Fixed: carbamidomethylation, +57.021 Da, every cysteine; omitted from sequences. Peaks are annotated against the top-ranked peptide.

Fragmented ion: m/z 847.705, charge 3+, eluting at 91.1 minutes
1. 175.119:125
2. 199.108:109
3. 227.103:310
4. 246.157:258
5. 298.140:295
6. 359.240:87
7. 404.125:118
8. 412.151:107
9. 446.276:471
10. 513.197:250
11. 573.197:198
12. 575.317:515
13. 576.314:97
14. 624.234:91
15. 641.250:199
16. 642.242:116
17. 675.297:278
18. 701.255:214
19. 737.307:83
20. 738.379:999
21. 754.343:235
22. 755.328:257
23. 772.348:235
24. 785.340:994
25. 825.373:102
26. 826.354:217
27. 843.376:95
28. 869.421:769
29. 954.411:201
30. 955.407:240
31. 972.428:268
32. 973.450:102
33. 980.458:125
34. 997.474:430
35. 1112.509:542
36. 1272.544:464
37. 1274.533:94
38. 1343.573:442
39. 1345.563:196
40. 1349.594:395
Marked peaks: [(738.379, "y6"), (785.340, "y13++"), (869.421, "y7"), (1112.509, "y9"), (575.317, "y5"), (446.276, "y4"), (1272.544, "y10"), (1343.573, "y11"), (997.474, "y8"), (227.103, "int EP"), (298.140, "int AEP"), (972.428, "b9"), (246.157, "y2"), (755.328, "b7-NH3"), (513.197, "b5-H2O"), (955.407, "b9-NH3"), (772.348, "b7"), (754.343, "b7-H2O"), (826.354, "b8-NH3"), (701.255, "int PEACDQ"), (954.411, "b9-H2O"), (641.250, "b6-H2O"), (573.197, "int PEACD"), (980.458, "y8-NH3"), (175.119, "y1"), (404.125, "int CDQ"), (642.242, "b6-NH3"), (199.108, "int EP-CO"), (412.151, "b4-H2O"), (825.373, "b8-H2O"), (843.376, "b8"), (359.240, "y3")]
Likeliest peptide: EGENTQIAEPEACDQMYESLAR [confident]
Mods: only the fixed ones | Elemental formula: C103H161N29O42S2 | Explained intensity: 88% | Order not shown by the fragments: E1-I7, P10-E11

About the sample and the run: This sample is of Mus musculus origin. Experimental condition: strain: RENCA; tumor type: renal cancer; extract: membrane-enriched fraction. The proteins underwent trypsin digestion. Peptides were fragmented with HCD and the spectra were recorded on Q Exactive.